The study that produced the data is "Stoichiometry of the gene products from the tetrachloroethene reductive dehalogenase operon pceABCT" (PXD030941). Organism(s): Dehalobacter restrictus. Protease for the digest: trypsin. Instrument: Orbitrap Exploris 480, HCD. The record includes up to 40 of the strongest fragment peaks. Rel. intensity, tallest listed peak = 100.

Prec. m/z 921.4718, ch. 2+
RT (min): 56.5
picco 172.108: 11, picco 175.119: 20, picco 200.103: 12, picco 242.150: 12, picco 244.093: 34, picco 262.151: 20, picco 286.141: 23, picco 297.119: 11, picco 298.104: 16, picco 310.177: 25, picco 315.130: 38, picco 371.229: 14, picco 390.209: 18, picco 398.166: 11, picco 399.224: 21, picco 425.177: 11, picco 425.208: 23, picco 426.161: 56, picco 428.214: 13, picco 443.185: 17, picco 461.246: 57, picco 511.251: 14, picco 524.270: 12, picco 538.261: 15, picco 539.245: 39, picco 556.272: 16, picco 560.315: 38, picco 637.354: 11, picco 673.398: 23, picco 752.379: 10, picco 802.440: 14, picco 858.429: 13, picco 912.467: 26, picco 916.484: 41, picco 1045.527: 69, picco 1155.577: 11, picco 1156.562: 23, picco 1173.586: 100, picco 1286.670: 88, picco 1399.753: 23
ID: QADQLLQENEIVAQSR, 99%
Chemical formula: C76H128N24O29 | Calculated monoisotopic mass: 1840.9279 Da | Intensity explained: 83% | Cleavages seen: 14 of 15 | Protein match: ATPase (GQ588_05535, A0A857DIX7) | Residues the ladder does not order: Q1-A2
Peak labels: a2 172.108; y1 175.119; b2 200.103; internal QL 242.150; internal DQ 244.093; y2 262.151; b3-18 297.119; b3-17 298.104; b3 315.130; y3 390.209; b4-18 425.177; b4-17 426.161; internal ADQL 428.214; b4 443.185; y4 461.246; b5-18 538.261; b5-17 539.245; b5 556.272; y5 560.315; y6 673.398; y7 802.440; p-18^2 912.467; y8 916.484; y9 1045.527; y10-18 1155.577; y10-17 1156.562; y10 1173.586; y11 1286.670; y12 1399.753